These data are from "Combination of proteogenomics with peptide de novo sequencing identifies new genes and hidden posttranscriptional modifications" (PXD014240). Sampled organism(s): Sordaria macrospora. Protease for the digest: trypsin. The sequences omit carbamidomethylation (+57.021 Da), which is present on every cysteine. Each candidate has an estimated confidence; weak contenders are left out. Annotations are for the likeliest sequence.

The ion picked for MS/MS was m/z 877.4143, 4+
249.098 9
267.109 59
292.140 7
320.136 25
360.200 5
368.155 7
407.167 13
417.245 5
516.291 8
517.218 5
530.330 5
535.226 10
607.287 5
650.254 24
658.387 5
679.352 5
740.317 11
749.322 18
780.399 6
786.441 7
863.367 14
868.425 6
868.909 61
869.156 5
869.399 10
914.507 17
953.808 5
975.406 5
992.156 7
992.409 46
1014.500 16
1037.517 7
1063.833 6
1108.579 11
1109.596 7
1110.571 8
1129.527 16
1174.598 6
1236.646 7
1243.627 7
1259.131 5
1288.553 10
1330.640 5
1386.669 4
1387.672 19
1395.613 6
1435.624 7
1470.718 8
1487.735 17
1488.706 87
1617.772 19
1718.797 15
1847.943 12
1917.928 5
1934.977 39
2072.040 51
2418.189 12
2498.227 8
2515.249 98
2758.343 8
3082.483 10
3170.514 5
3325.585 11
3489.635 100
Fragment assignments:
- a3+, 292.140
- b3+, 320.136
- b4+, 407.167
- y3+, 417.245
- b5-H2O+, 517.218
- y4+, 530.330
- b5+, 535.226
- b6+, 650.254
- y5+, 658.387
- b7+, 749.322
- y6+, 786.441
- b8+, 863.367
- y7+, 914.507
- b9+, 992.409
- y9+, 1108.579
- y10+, 1236.646
- b13+, 1288.553
- b14+, 1435.624
- y15+, 1847.943
- y16+, 1934.977
- y17+, 2072.040
- y21+, 2418.189
- y22-NH3+, 2498.227
- y22+, 2515.249
- y24+, 2758.343
- y27-H2O+, 3082.483
- y28-NH3+, 3170.514
ID: [Gln->pyro-Glu]-QAHSQDVNEPAGAFHSLNQQQQGHQQQLLER (probable, 90%)
PTMs: cyclisation to pyroglutamate on the N-terminus
Chemical formula: C147H224N50O51
Calculated mass: 3505.6472 Da
Precursor error: -5.4 ppm
Intensity explained: 45%
Backbone bonds with an ion: 19 of 30
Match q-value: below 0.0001
Protein match: Uncharacterized protein (SMACR_07856, A0A8S8ZJD5)
Residues: 53-83
Neutral mass: 3505.628 Da
Residues the ladder does not order: Q1-H3, A11-A13, L17-Q21, G23-H24, L29-R31
Likely interfering peptide: HETGSIDSFTYGVANR, 2+, precursor 877.41. Ions: b2+ 267.109, y3+ 360.200, b3+ 368.155, y5+ 516.291, y6+ 679.352, b7+ 740.317, y7+ 780.399, y9+ 1014.500, y10+ 1129.527, y13+ 1386.669